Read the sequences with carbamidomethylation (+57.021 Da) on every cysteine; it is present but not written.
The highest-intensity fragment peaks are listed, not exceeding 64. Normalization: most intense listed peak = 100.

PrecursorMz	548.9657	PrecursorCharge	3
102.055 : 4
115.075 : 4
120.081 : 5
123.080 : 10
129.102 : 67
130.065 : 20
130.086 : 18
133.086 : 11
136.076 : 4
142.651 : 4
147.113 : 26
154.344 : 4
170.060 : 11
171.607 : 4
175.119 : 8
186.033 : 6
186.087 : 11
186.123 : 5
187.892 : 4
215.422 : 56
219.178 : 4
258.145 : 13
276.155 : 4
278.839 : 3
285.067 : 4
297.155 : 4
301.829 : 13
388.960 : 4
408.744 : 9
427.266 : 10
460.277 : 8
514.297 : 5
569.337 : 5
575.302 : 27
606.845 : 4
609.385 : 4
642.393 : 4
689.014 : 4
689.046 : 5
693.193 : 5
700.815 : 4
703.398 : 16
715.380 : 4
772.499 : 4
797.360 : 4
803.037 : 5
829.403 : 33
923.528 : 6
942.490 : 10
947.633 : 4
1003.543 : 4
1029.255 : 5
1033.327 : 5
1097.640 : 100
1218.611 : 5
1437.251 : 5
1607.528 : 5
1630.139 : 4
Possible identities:
- KGQISEADIKDALEK: high, 99%
Mods: none
Formula: C70H121N19O26
Calculated monoisotopic mass: 1643.8730 Da
Error: +1.4 ppm
Cleavages seen: 9 of 14
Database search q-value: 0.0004
Species: Synechocystis sp.
Neutral mass: 1643.875 Da
Residues whose order the peaks leave open: K1-G2, Q3-I4, E6-D8, A12-L13
Marked peaks: 102.055 (imm(E)), 129.102 (y1-H2O), 130.086 (y1-NH3), 147.113 (y1), 186.123 (b2), 258.145 (y2-H2O), 276.155 (y2), 297.155 (b3-NH3), 408.744 (y7^2), 427.266 (b4), 460.277 (y4), 514.297 (b5), 575.302 (y5), 703.398 (y6), 829.403 (b8), 942.490 (b9), 1218.611 (y11)

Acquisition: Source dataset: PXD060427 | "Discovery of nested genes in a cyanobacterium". Source organism: Synechocystis sp. PCC 6803. Sample details: strain: PCC 6803; material: cells; genotype: wild type with plasmid pVZ322S expressing Chr1_116115-3xFLAG; treatment: bait: Chr1_116115-3xFLAG; time: 24 h after rhamnose induction; medium: CD medium (high-density cultivation); extract: anti-FLAG co-immunoprecipitation eluate. The protease here was trypsin. Instrument = Q Exactive HF. The software merged each recognised isotope cluster into one peak at charge 1.